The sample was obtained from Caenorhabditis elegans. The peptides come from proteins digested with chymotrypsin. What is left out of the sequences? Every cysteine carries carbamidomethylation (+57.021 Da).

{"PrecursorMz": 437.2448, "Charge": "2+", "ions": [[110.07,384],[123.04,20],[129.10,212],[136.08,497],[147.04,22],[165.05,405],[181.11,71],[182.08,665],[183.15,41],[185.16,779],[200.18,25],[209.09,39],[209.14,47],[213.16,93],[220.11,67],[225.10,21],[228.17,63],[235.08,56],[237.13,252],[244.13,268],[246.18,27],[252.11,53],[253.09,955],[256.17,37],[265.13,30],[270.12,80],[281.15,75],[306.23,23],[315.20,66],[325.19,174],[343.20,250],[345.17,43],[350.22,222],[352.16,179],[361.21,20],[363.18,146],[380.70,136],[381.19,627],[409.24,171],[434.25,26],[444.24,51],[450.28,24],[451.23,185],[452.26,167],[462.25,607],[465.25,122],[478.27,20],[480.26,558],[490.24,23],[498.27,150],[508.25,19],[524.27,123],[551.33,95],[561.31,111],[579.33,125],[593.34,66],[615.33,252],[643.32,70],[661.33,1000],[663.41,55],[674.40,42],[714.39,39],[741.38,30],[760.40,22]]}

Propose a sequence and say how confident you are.
IVHDKVY [0.99]

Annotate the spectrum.
110.07 Imm-H
136.08 Imm-Y
182.08 y1
185.16 a2
213.16 b2
281.15 y2
343.20 internal-DKV
350.22 b3
352.16 internal-VHD
380.70 y6++
381.19 internal-HDK
409.24 y3
465.25 b4
480.26 internal-VHDK
524.27 y4
593.34 b5
643.32 y5-H2O
661.33 y5
674.40 b6-H2O
760.40 y6

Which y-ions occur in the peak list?
y1, y2, y3, y4, y5 and y6.

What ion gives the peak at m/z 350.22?
Assignment for m/z 350.22: b3, i.e. the first 3 residues (IVH), charge 1+.

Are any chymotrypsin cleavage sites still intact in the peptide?
Missed sites: 0.